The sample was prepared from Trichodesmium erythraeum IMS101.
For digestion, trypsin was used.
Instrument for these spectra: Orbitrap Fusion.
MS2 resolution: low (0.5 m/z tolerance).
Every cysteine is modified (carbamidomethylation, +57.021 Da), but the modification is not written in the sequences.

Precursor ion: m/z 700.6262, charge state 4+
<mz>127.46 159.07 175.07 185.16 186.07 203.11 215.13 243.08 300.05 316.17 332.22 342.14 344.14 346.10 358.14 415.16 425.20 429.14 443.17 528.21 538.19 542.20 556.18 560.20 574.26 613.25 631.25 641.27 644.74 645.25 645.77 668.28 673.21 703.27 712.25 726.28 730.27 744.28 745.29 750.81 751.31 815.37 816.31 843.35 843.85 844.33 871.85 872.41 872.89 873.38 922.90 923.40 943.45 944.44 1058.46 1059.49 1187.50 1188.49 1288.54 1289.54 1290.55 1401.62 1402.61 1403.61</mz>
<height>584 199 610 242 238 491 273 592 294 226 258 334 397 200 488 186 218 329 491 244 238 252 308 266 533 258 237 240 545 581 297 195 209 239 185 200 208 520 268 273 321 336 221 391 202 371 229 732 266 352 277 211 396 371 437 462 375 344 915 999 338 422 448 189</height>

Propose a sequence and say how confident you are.
AMLEDIAVLTGGQVITEDAGLKLENAK, probability 0.99

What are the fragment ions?
175.07 = a2; 203.11 = b2; 316.17 = b3; 332.22 = y3; 542.20 = b5-H2O; 560.20 = b5; 574.26 = y5; 641.27 = b13-H2O^2; 644.74 = y12^2; 673.21 = b6; 726.28 = b7-H2O; 744.28 = b7; 745.29 = b7+i; 751.31 = y14^2; 815.37 = y7; 816.31 = y7+i; 843.85 = y16^2; 871.85 = y17^2 or b17^2; 872.41 = y8; 922.90 = y18^2; 943.45 = y9; 1058.46 = y10; 1187.50 = y11; 1188.49 = y11+i; 1288.54 = y12; 1401.62 = y13; 1402.61 = y13+i

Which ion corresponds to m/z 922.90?
m/z 922.90 is due to y18^2, that is, the last 18 residues (TGGQVITEDAGLKLENAK), charge 2+.

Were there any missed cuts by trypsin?
Yes, 1: after K22.

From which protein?
Chaperonin GroEL 2 (groEL2, Q10WQ4), residues 286 to 312.